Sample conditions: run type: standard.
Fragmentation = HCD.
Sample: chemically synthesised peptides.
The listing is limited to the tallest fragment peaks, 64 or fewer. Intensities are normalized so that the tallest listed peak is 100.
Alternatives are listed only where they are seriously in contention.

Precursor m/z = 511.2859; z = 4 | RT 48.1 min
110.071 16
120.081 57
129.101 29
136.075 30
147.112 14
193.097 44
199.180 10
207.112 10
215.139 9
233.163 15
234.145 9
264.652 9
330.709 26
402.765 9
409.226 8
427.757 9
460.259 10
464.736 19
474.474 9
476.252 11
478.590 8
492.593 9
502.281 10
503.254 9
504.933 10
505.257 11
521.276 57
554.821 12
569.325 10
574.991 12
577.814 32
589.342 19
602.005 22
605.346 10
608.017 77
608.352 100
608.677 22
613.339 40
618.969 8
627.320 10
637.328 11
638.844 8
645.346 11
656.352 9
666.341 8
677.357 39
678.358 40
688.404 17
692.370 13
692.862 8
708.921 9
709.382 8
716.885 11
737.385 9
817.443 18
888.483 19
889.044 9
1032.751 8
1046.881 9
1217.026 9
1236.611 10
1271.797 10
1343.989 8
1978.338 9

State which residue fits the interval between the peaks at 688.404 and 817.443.
Spacing 129.039 -> glutamate (E), residue mass 129.043.

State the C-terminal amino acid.
Lysine, written K.

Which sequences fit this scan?
- GYVRIVEAILNHPGFAASK (confidence 99%)

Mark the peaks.
- H immonium, 110.071
- F immonium, 120.081
- y1-18, 129.101
- Y immonium, 136.075
- y1, 147.112
- a2, 193.097
- y2, 234.145
- b7^2, 409.226
- y9^2, 464.736
- b4, 476.252
- y10^2, 521.276
- y16^3, 574.991
- y11^2, 577.814
- b5, 589.342
- y17^3, 608.017
- y17^3+i, 608.352
- y12^2, 613.339
- y7, 677.357
- b6, 688.404
- b7, 817.443
- b8, 888.483

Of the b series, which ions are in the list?
b4, b5, b6, b7 and b8.